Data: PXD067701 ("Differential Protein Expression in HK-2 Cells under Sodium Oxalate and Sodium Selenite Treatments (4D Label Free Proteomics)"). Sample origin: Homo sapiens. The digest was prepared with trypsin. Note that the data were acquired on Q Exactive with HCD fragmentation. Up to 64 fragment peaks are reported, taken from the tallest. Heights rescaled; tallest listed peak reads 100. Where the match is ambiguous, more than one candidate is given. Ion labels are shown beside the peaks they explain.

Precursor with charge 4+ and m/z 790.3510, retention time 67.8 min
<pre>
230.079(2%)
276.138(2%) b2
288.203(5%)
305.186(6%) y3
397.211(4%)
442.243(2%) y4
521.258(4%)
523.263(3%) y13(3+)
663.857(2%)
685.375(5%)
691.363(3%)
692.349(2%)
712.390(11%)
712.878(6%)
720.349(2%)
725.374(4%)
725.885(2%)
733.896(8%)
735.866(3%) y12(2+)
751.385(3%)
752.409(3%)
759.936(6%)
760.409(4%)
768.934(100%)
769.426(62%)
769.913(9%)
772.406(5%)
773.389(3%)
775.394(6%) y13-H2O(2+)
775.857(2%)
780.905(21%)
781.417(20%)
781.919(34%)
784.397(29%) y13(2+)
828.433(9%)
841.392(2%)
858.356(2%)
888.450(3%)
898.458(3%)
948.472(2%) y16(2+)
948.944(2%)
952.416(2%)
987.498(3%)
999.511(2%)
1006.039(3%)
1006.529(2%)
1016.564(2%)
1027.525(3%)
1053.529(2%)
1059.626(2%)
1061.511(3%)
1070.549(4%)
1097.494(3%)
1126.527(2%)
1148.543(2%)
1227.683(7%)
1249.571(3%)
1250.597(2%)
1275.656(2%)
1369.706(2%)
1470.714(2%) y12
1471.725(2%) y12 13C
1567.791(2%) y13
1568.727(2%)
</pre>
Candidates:
1. FQC[Carbamidomethyl]C[Carbamidomethyl]FC[Carbamidomethyl]SC[Carbamidomethyl]INDVPPQYFQHLDHTGK (prob. 90%)
Modifications: carbamidomethylation on C3, carbamidomethylation on C4, carbamidomethylation on C6 and carbamidomethylation on C8
Formula: C137H196N38O41S4
Precursor mass error: +14.1 ppm
Share of listed intensity explained: 13%
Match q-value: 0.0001
Source protein: Protein transport protein Sec24C (SEC24C, P53992)
Protein positions: 445-469
Precursor neutral mass: 3157.375 Da
Order taken from the database: F1-Q2, C3-I9, N10-V12, P14-D21, T23-K25